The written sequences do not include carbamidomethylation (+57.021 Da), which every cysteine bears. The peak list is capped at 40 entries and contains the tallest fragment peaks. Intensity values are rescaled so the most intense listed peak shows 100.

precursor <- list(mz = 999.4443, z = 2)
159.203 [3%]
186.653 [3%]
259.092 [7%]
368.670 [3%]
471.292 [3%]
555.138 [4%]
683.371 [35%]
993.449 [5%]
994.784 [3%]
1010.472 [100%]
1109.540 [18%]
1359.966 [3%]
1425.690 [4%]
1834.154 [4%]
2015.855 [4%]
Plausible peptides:
  EGEEESEVVPDDPDNPLK (about even)
Observed mass: 1996.874 Da
Marked peaks:
  471.29 y4+
  683.37 y6+
  1010.47 y9+
  1109.54 y10+
  993.45 y9-NH3+
  259.09 int EE

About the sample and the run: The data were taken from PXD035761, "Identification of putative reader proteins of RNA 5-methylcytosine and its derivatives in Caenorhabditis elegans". Source organism: Caenorhabditis elegans. Sample conditions: material: whole worm lysate, RNA bait pulldown; time: gravid adult; medium: NGM plates with E. coli HB101. Protein digestion was performed with trypsin. The data come from Q Exactive. Fragments with a clear isotope pattern were recalculated as singly charged ions.